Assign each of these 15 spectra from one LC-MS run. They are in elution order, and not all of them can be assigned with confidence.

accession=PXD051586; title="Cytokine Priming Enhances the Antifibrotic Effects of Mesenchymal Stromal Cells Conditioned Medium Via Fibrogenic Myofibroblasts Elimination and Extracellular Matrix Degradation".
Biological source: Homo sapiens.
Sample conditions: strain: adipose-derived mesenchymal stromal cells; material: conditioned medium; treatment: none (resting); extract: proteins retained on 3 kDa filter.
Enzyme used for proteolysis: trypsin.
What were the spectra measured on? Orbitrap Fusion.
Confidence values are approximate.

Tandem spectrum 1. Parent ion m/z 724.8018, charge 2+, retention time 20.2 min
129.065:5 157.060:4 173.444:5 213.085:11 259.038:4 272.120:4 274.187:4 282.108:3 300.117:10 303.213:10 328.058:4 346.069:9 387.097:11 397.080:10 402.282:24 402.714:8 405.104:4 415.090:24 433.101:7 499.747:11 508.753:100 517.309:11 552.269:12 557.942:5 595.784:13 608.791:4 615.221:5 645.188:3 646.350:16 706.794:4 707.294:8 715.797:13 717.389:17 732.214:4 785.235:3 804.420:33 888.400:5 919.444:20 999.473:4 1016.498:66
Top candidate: C[+58.0055]D[-18.0106]SSPDSAEDVRK (0.90)
Identified fragments: y9++ 508.753, y9+ 1016.498, y7+ 804.420, b4-H2O+ 415.090, y3+ 402.282, y8+ 919.444, y6+ 717.389, y5+ 646.350, y11++ 595.784, p-H2O++ 715.797, y10++ 552.269, y4+ 517.309, y9-H2O++ 499.747, int. PD 213.085, int. SPD 300.117, y2+ 303.213, b3+ 346.069, y7++ 402.714, b4+ 433.101, int. PDSAED 615.221, b3-H2O+ 328.058, a4+ 405.104, b2+ 259.038, y9-NH3+ 999.473, b7+ 732.214, int. SPD-H2O 282.108, b8-H2O+ 785.235

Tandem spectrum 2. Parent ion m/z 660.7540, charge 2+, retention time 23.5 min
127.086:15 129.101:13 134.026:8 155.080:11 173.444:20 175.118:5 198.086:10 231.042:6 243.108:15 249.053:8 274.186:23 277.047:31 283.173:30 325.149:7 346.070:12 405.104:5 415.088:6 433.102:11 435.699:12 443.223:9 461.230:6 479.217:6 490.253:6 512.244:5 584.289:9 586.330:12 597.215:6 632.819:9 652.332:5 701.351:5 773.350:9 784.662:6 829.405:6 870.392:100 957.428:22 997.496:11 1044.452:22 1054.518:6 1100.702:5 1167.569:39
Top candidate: C[+58.0055]DSSPD[-18.0106]SAEDVR (0.30) / C[+58.0055]DSSPDSAED[-18.0106]VR (0.30) / C[+58.0055]DSSPDS[-18.0106]AEDVR (0.15) / C[+58.0055]DSSPDSAE[-18.0106]DVR (0.15)
These differ only in where the modification sits.
Identified fragments (first sequence): y8+ 870.392, b2+ 277.047, y2+ 274.186, y10+ 1044.452, y9+ 957.428, y8++ 435.699, b3-H2O+ 346.070, b4-H2O+ 433.102, a1+ 134.026, a2+ 249.053, int. PD[-18.0106]SAED 597.215, y9++ 479.217, y1+ 175.118

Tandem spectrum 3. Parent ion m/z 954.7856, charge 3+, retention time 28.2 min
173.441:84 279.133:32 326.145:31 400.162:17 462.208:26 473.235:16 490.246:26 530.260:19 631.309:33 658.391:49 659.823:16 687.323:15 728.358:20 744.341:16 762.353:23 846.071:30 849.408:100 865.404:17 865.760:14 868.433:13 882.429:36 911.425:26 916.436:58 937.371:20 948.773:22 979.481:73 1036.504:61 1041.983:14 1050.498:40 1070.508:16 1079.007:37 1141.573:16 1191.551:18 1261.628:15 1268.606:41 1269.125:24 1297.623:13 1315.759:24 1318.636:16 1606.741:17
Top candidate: GGPGGPGPQGPPGKN[+0.9840]GETGPQGPPGPTGPGGDK selected as M+1 (0.90)
Identified fragments: b20++ 849.408, y11+ 979.481, y12+ 1036.504, y20-NH3++ 916.436, y28++ 1268.606, y23++ 1050.498, y24++ 1079.007, y10+ 882.429, y7+ 631.309, b5+ 326.145, y11++ 490.246, b7-H2O+ 462.208, b10+ 762.353, p-NH3+++ 948.773, y8+ 728.358, y6+ 530.260, y10-NH3+ 865.404, y5+ 473.235, b10-H2O+ 744.341, b14+ 1141.573, y24-NH3++ 1070.508, y15+ 1318.636, y15++ 659.823, y14+ 1261.628, b9-H2O+ 687.323, y23-NH3++ 1041.983

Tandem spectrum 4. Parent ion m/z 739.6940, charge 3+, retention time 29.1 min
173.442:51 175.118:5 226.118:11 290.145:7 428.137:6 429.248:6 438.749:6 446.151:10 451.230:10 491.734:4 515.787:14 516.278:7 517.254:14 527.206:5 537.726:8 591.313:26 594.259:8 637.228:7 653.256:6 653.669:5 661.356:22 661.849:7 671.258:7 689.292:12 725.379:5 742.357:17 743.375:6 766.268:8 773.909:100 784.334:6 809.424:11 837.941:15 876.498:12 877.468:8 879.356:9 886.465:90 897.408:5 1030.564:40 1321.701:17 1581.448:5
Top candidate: GEN[+0.9840]GSPGAPGAPGHPGPPGPVGPAGK (0.80)
Identified fragments: y18++ 773.909, y21++ 886.465, y12+ 1030.564, y15++ 661.356, y15+ 1321.701, y20++ 837.941, int. PGAPGH 517.254, y12++ 515.787, y10+ 876.498, y19++ 809.424, int. PGA 226.118, int. PGAPGA 451.230, b5+ 446.151, b11-NH3+ 879.356, b14++ 594.259, b8+ 671.258, b5-H2O+ 428.137, b8-H2O+ 653.256, y10++ 438.749, y5+ 429.248, y17++ 725.379

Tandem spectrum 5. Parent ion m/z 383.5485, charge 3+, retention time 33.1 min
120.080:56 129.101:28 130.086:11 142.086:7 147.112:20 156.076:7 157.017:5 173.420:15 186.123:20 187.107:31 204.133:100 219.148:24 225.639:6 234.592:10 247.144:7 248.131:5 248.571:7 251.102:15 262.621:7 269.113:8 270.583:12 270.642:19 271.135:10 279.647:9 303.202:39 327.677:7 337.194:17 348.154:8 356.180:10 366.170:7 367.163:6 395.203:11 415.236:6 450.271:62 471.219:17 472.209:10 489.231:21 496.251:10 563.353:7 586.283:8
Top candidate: NTK[+58.0055]SPLFVGK (0.70)
Identified fragments: y2+ 204.133, y4+ 450.271, Imm-F 120.080, y3+ 303.202, y2-NH3+ 187.107, y1-H2O+ 129.101, int. FV-CO 219.148, b4+ 489.231, y2-H2O+ 186.123, y1+ 147.112, b4-H2O+ 471.219, y1-NH3+ 130.086, b4-NH3+ 472.209, b5+ 586.283, int. FV 247.144, y5+ 563.353, y4++ 225.639

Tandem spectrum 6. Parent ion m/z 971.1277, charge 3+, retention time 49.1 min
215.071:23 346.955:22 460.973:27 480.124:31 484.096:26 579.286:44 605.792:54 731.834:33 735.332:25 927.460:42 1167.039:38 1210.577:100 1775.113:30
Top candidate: GPPGAAGAPGPQGFQGPAGEPGEP[+15.9949]GQTGPAGAR (0.30)
Identified fragments: y13+ 1210.577, y13++ 605.792, b8+ 579.286, y10+ 927.460, y25++ 1167.039

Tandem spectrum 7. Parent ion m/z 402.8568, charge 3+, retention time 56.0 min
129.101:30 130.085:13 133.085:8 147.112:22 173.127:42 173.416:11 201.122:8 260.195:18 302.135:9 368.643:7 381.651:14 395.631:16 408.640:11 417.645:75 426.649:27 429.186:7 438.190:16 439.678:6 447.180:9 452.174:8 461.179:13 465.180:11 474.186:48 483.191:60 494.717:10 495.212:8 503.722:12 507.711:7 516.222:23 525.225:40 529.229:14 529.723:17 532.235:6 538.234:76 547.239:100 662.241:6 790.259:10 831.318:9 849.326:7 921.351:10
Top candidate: LSISETYDLK with a calcium ion in place of two protons (+37.947 Da); the site is not settled (0.90)
Identified fragments: y9++ 547.239, y9-H2O++ 538.234, a2+ 173.127, y1-H2O+ 129.101, y1+ 147.112, y2+ 260.195, y1-NH3+ 130.085, y8++ 503.722, y8-H2O++ 494.717, y7++ 447.180, b2+ 201.122, y8-NH3++ 495.212

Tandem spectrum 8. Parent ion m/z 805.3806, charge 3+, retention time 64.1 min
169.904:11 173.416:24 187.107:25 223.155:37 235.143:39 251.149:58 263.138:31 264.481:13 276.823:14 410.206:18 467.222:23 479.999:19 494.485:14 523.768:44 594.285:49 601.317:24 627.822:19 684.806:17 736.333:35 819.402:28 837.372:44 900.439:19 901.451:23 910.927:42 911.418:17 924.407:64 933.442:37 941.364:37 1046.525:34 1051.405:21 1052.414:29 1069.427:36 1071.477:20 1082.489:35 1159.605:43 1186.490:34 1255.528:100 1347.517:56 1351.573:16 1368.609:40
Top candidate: HLVDEPQNLIK[+58.0055]QNC[+58.0055]DQFEK (0.40)
Identified fragments: y9+ 1255.528, b2+ 251.149, b5+ 594.285, b9++ 523.768, b10+ 1159.605, y14++ 910.927, y10+ 1368.609, a2+ 223.155, b8+ 933.442, y7+ 941.364, y8+ 1069.427, y17++ 1082.489, b9+ 1046.525, y8-NH3+ 1052.414, b7+ 819.402, b8++ 467.222, y8-H2O+ 1051.405, b7++ 410.206, y10++ 684.806, y10-NH3+ 1351.573

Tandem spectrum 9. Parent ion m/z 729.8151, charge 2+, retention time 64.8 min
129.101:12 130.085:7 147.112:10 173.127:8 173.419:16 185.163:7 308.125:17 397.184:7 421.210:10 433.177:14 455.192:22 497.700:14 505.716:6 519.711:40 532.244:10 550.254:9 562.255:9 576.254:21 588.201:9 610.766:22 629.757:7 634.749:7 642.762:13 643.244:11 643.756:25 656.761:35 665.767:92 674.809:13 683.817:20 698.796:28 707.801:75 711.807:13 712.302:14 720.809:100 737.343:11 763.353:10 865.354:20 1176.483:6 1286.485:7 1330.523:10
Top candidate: SLHTLFGDELC[+58.0055]K with a calcium ion in place of two protons (+37.947 Da); the site is not settled (0.40)
Identified fragments: p-H2O++ 720.809, b9++ 519.711, b11++ 656.761, b8++ 455.192, b10++ 576.254, y2+ 308.125, y1-H2O+ 129.101, y3+ 421.210, y1+ 147.112, y4-H2O+ 532.244, y4+ 550.254, a2+ 173.127, y1-NH3+ 130.085, y10++ 629.757

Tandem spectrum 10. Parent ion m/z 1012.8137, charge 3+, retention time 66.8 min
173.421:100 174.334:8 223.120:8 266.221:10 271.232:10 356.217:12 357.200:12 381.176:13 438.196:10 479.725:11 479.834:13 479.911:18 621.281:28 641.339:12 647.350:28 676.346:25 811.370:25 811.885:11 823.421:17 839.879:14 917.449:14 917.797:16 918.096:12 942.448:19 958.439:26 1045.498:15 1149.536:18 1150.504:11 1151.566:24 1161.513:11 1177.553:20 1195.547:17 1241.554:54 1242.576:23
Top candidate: unknown

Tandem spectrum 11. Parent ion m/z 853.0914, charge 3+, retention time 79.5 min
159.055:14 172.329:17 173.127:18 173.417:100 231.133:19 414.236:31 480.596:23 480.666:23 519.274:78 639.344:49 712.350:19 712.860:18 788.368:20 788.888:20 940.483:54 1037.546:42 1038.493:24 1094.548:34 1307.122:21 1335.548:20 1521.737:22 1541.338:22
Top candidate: GSDGSVGPVGPAGPIGSAGPPGFPGAP[+15.9949]GPK (0.35)
Identified fragments: y11++ 519.274, y10+ 940.483, y7+ 639.344, y11+ 1037.546, y12+ 1094.548, y4+ 414.236, b13+ 1038.493

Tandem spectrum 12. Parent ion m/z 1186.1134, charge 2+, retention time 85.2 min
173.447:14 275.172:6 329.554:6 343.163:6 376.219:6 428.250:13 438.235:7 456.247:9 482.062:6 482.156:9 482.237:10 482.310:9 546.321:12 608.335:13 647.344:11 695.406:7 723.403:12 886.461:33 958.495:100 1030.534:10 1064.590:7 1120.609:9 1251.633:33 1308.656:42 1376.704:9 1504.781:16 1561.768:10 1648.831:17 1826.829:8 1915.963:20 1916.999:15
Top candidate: GEVGLPGLSGPVGPPGNPGAN[+0.9840]GLTGAK (0.85)
Identified fragments: y22++ 958.495, y15+ 1308.656, y14+ 1251.633, y10+ 886.461, y22+ 1915.963, y19+ 1648.831, y17+ 1504.781, a5+ 428.250, y6+ 546.321, b8+ 723.403, b5+ 456.247, b13+ 1120.609, b5-H2O+ 438.235, a8+ 695.406, y4+ 376.219, b4+ 343.163, y3+ 275.172

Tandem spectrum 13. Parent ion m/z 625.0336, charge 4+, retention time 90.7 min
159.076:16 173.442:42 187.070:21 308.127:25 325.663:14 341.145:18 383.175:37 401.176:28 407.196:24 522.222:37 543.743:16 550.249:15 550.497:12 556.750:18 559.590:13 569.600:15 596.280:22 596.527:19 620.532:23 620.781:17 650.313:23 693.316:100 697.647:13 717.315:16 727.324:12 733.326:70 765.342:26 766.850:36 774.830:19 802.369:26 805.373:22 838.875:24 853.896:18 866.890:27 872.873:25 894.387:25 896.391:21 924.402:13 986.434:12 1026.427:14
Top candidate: DAIPENLPPLTADFAEDKDVC[+58.0055]K + a calcium ion in place of two protons (+37.947 Da) (site open) (0.90)
Identified fragments: y19+++ 733.326, y6++ 383.175, y4+ 522.222, y6+ 765.342, y7+ 894.387, y2+ 308.127, y3+ 407.196, p-H2O++++ 620.532, y5+ 650.313, y14++ 805.373, y21++++ 596.280, b2+ 187.070, y21++++ M+1 596.527, y9++ 556.750, y15++ 853.896, p-NH3++++ 620.781, a2+ 159.076, y15+++ 569.600, y19++++ 550.249, y5++ 325.663, y19++++ M+1 550.497

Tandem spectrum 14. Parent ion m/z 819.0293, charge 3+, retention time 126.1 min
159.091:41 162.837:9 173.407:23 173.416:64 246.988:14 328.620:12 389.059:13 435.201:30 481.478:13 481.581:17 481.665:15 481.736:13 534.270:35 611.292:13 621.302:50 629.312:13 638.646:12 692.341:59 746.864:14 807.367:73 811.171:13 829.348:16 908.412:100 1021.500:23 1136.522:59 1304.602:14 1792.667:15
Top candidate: GQWGTVC[+58.0055]DNLWDLTDASVVC[+58.0055]R selected as M+1 (0.90)
Identified fragments: y8+ 908.412, y7+ 807.367, y10+ 1136.522, y6+ 692.341, y5+ 621.302, Imm-W 159.091, y4+ 534.270, y3+ 435.201, y9+ 1021.500, y11-H2O+ 1304.602, b6+ 629.312, b6-H2O+ 611.292

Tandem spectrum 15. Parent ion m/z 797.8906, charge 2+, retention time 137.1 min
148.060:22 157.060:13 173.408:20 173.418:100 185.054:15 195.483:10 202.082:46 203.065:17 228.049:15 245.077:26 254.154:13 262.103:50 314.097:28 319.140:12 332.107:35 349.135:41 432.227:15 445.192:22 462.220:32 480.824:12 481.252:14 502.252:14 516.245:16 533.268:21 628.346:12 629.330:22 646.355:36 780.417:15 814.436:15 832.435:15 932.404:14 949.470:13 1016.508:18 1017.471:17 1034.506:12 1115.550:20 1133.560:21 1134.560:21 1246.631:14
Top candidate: LTGFNIWDSVLSNE (0.99)
Identified fragments: y2+ 262.103, int. SN 202.082, y3+ 349.135, b6+ 646.355, y3-NH3+ 332.107, y4+ 462.220, y2-NH3+ 245.077, b6-NH3+ 629.330, y1+ 148.060, y4-NH3+ 445.192, b5+ 533.268, b10+ M+1 1134.560, b10+ 1133.560, b10-H2O+ 1115.550, b9-NH3+ 1017.471, int. DS 203.065, b5-NH3+ 516.245, int. DS-H2O 185.054, int. GFNI 432.227, b7+ 832.435, y8-NH3+ 932.404, b11+ 1246.631, b6-H2O+ 628.346, int. GFN 319.140